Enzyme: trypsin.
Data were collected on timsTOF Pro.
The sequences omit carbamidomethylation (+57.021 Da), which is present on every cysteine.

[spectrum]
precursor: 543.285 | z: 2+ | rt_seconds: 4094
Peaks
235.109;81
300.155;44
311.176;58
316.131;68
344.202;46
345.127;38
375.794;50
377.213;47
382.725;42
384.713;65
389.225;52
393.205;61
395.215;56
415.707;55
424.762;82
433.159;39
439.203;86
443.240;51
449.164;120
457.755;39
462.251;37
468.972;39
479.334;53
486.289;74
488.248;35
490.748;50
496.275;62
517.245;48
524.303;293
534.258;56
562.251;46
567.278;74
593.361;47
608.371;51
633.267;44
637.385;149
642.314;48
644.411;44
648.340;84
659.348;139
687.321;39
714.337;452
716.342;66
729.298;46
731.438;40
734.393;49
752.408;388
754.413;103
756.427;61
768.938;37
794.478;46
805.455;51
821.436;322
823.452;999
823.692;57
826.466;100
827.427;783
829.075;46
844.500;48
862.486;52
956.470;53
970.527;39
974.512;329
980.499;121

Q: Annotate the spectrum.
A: {"235.109": "a2", "300.155": "internal ADL", "316.131": "b3-H2O", "393.205": "y3-H2O", "449.164": "b4", "524.303": "y4", "562.251": "b5", "637.385": "y5", "734.393": "y6-H2O", "752.408": "y6", "805.455": "y7-H2O", "823.452": "y7", "970.527": "y8"}

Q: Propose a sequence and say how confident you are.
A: DFADLITYK
P(correct): 90%
Other candidates: none